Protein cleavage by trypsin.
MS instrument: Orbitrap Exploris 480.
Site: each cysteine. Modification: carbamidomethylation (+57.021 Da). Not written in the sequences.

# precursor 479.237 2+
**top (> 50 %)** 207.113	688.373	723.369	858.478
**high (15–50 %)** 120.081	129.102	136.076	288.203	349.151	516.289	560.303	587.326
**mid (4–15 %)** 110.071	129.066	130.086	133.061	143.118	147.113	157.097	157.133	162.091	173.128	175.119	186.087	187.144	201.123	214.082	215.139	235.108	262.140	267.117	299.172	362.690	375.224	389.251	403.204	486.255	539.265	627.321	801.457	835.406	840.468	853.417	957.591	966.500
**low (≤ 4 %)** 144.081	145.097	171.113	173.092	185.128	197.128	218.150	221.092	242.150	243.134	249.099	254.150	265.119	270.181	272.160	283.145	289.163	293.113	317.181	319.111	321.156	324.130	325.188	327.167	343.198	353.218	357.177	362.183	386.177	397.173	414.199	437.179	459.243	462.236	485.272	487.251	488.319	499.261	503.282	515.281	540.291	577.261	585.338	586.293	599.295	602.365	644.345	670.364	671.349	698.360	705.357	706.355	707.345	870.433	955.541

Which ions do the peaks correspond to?
y1: 147.11
y2: 262.14
y3: 375.22
y4: 503.28
y5: 560.30
y6: 723.37
y6++: 362.18
y7: 870.43
b2: 235.11
y1-H2O: 129.10
y1-NH3: 130.09
y4-H2O: 485.27
y4-NH3: 486.26
y6-H2O: 705.36
y7-NH3: 853.42
b4-H2O: 437.18
a2: 207.11
int. GQL: 299.17
int. YGQ: 349.15
int. QLD: 357.18
int. GQLD: 414.20
int. YGQL: 462.24
F immonium: 120.08
Y immonium: 136.08

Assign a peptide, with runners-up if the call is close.
SFYGQLDK
How sure: 0.99

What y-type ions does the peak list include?
y1, y2, y3, y4, y5, y6 and y7.

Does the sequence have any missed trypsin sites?
The peptide contains none.